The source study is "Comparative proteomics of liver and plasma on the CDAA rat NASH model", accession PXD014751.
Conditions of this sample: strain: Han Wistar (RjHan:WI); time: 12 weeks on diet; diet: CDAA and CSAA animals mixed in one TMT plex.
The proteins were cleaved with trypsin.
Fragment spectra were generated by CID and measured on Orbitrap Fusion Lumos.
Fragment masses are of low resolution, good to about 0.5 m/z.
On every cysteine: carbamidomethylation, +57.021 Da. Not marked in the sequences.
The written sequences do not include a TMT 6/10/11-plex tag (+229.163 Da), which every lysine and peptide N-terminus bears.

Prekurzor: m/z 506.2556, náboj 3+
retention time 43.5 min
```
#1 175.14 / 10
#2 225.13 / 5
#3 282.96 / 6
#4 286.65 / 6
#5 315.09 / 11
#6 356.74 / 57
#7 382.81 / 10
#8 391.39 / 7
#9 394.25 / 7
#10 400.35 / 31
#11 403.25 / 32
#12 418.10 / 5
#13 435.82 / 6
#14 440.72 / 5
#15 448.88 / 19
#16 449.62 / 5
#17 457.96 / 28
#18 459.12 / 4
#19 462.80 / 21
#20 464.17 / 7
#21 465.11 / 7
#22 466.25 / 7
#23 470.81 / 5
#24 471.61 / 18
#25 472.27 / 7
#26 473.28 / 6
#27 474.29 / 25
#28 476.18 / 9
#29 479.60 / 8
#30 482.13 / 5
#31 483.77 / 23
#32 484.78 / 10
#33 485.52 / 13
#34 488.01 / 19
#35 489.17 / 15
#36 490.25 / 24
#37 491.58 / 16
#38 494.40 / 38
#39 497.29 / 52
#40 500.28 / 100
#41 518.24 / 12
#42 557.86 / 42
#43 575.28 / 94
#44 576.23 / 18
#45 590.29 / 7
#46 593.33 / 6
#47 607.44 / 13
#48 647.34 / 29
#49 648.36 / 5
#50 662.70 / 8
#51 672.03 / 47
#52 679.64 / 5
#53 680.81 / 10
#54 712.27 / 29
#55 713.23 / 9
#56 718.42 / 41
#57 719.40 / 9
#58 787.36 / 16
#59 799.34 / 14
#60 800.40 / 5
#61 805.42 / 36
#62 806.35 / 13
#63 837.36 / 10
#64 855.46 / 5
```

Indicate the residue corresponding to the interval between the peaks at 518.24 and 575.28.
The two peaks differ by 57.04; this matches glycine (G), residue mass 57.02.

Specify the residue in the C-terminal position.
Arginine (R).

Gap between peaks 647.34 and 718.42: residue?
Between the peaks lies a gap of 71.08, matching alanine (A), for which the residue mass is 71.04.

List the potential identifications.
#1 STATGASHGDVER [0.99]

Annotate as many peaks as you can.
y1 = 175.14, y3 = 403.25, y4 = 518.24, y5 = 575.28, y6 = 712.27, y6^2 = 356.74, y7 = 799.34, y7^2 = 400.35, y8^2 = 435.82, y9^2 = 464.17, b2 = 418.10, b4 = 590.29, b5 = 647.34, b6 = 718.42, b7 = 805.42, b8^2 = 471.61, b10^2 = 557.86, b11^2 = 607.44, b12^2 = 672.03, b7-H2O^2 = 394.25, b8-H2O^2 = 462.80, y5+i = 576.23, b5+i = 648.36, y6+i = 713.23, b6+i = 719.40, y7+i = 800.40, b7+i = 806.35